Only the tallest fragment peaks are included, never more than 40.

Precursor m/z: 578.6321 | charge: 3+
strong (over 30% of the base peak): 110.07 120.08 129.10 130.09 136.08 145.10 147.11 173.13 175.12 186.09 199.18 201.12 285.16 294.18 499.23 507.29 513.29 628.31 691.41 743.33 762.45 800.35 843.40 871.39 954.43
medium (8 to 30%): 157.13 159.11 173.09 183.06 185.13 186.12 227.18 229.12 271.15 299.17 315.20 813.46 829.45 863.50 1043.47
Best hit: NRLEN(deam)DGATALANVFK
Certainty: 0.95
Modified residues: deamidation on N5; Monoisotopic mass: 1732.8744 Da; Order not shown by the fragments: N1-R2, L3-N5, L11-A12, N13-V14
Labelled peaks:
m/z 120.08: F immonium
m/z 800.35: b7
m/z 691.41: y6
m/z 294.18: y2
m/z 147.11: y1
m/z 129.10: y1-H2O
m/z 743.33: b6
m/z 628.31: b5
m/z 871.39: b8
m/z 954.43: b9-H2O
m/z 762.45: y7
m/z 843.40: a8
m/z 145.10: internal-AT-CO
m/z 130.09: y1-NH3
m/z 186.09: internal-AN
m/z 285.16: internal-ANV
m/z 507.29: y4
m/z 173.09: internal-AT
m/z 157.13: internal-AL-CO
m/z 299.17: internal-LAN
m/z 185.13: internal-AL
m/z 863.50: y8
m/z 271.15: b2
m/z 1043.47: b10

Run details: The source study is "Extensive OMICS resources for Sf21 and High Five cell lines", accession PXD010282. Species in the dataset: Spodoptera frugiperda and Trichoplusia ni. Sample details: strain: Sf21; material: cells; extract: tryptic peptides, high pH reversed-phase prefractionated; method: MaxQuant Andromeda peak list, HCD FTMS. The proteins had been digested by trypsin. Fragment m/z values are singly charged equivalents where a charge could be assigned, and as recorded otherwise.